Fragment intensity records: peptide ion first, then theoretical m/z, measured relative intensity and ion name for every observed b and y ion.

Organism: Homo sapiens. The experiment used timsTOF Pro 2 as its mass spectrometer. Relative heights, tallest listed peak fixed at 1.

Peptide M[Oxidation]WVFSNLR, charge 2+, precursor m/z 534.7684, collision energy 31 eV
288.203[0.27] = y2;
334.122[0.98] = b2;
433.190[0.52] = b3;
489.278[0.30] = y4;
580.259[0.21] = b4;
636.346[1.00] = y5;
735.415[0.95] = y6;
921.494[0.69] = y7

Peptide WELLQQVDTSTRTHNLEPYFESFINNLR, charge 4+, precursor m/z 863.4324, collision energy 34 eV
429.213[0.55] = b3;
432.240[0.76] = y7^2;
496.762[1.00] = y8^2;
516.289[0.89] = y4;
542.297[0.87] = b4;
570.296[0.24] = y9^2;
629.373[0.63] = y5;
670.356[0.58] = b5;
700.354[0.45] = y11^2;
776.441[0.49] = y6;
863.473[0.57] = y7;
897.483[0.70] = b7;
992.516[0.62] = y8;
1012.510[0.62] = b8

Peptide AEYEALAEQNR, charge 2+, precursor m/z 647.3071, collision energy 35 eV
201.087[0.13] = b2;
289.162[0.07] = y2;
364.150[0.24] = b3;
417.220[0.24] = y3;
493.193[0.41] = b4;
546.263[0.30] = y4;
564.230[0.13] = b5;
617.300[1.00] = y5;
677.314[0.07] = b6;
730.384[0.46] = y6;
801.421[0.59] = y7;
877.394[0.15] = b8;
930.464[0.12] = y8;
1093.527[0.16] = y9

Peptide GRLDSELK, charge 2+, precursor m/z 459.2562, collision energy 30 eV
260.197[0.16] = y2;
327.214[0.12] = b3;
389.239[0.10] = y3;
442.241[0.29] = b4;
476.271[0.16] = y4;
529.273[0.23] = b5;
591.298[0.05] = y5;
658.315[1.00] = b6;
704.383[0.08] = y6;
771.400[0.11] = b7

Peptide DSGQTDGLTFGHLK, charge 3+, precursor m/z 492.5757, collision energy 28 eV
397.256[0.47] = y3;
454.277[0.34] = y4;
601.346[0.52] = y5;
637.330[0.35] = y12^2;
661.242[0.34] = b7;
702.393[1.00] = y6;
815.477[0.16] = y7;
872.499[0.29] = y8;
987.526[0.40] = y9;
1088.573[0.24] = y10

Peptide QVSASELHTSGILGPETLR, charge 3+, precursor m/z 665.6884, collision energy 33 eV
308.177[0.56] = y5^2;
336.687[0.47] = y6^2;
389.251[0.30] = y3;
518.293[0.29] = y4;
549.265[0.81] = b11^2;
615.346[0.60] = y5;
640.852[0.30] = y12^2;
662.349[0.57] = b13^2;
672.367[1.00] = y6;
697.394[0.89] = y13^2;
761.915[0.86] = y14^2;
785.452[0.65] = y7;
805.431[0.78] = y15^2;
840.949[0.65] = y16^2;
852.421[0.42] = b8;
884.465[0.97] = y17^2;
898.536[0.37] = y8;
934.000[0.30] = y18^2;
955.557[0.07] = y9;
1040.501[0.32] = b10;
1042.589[0.15] = y10;
1097.522[0.40] = b11;
1143.637[0.17] = y11

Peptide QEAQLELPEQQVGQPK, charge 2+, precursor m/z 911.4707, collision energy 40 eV
244.166[0.43] = y2;
329.146[0.62] = b3;
457.204[0.07] = b4;
570.288[0.31] = b5;
656.373[0.58] = y6;
699.331[0.49] = b6;
784.431[0.24] = y7;
812.415[0.44] = b7;
913.474[0.42] = y8;
1010.527[0.62] = y9;
1038.510[0.24] = b9;
1123.611[1.00] = y10;
1252.653[0.37] = y11;
1365.737[0.18] = y12;
1493.796[0.08] = y13

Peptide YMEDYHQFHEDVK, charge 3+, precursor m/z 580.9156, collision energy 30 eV
246.181[0.48] = y2;
295.111[0.28] = b2;
361.208[0.51] = y3;
451.722[0.43] = y7^2;
490.251[0.13] = y4;
520.251[0.52] = y8^2;
539.181[0.20] = b4;
601.783[0.33] = y9^2;
627.310[0.41] = y5;
659.297[0.63] = y10^2;
723.818[0.92] = y11^2;
748.283[0.82] = b11^2;
774.378[0.13] = y6;
789.338[1.00] = y12^2;
839.303[0.35] = b6;
902.437[0.26] = y7;
1039.496[0.11] = y8;
1114.430[0.06] = b8;
1202.559[0.07] = y9;
1317.586[0.29] = y10

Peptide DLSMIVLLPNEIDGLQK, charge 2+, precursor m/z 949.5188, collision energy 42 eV
316.150[0.60] = b3;
445.277[0.58] = y4;
447.191[0.54] = b4;
560.275[0.80] = b5;
659.343[0.58] = b6;
673.388[0.66] = y6;
772.427[0.62] = b7;
885.511[1.00] = b8;
982.564[0.32] = b9;
1013.526[0.56] = y9;
1126.610[0.42] = y10;
1239.694[0.67] = y11;
1338.734[0.35] = b12;
1338.763[0.18] = y12

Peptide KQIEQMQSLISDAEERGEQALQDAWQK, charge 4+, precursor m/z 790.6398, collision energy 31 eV
370.245[0.41] = b3;
379.697[0.65] = b6^2;
443.726[0.55] = b7^2;
487.242[0.51] = b8^2;
499.287[0.44] = b4;
532.288[0.40] = y4;
543.784[0.50] = b9^2;
544.280[0.47] = y9^2;
600.326[0.65] = b10^2;
627.346[0.41] = b5;
643.842[0.33] = b11^2;
647.315[0.36] = y5;
701.356[0.20] = b12^2;
715.363[0.34] = y12^2;
758.387[0.28] = b6;
775.373[0.82] = y6;
779.884[0.24] = y13^2;
801.396[0.38] = b14^2;
879.924[0.52] = y15^2;
886.445[0.51] = b7;
888.457[0.14] = y7;
937.437[0.89] = y16^2;
959.495[0.31] = y8;
973.477[0.31] = b8;
980.953[0.40] = y17^2;
1037.000[0.28] = b18^2;
1037.495[1.00] = y18^2;
1086.561[0.21] = b9;
1087.553[0.22] = y9;
1094.037[0.17] = y19^2;
1101.029[0.31] = b19^2;
1136.547[0.41] = b20^2;
1137.553[0.28] = y20^2;
1193.089[0.28] = b21^2;
1199.645[0.17] = b10

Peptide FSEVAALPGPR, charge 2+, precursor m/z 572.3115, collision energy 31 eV
364.150[0.84] = b3;
426.246[0.96] = y4;
463.219[0.65] = b4;
610.367[0.82] = y6;
681.404[1.00] = y7;
780.473[0.68] = y8;
909.515[0.12] = y9;
996.547[0.82] = y10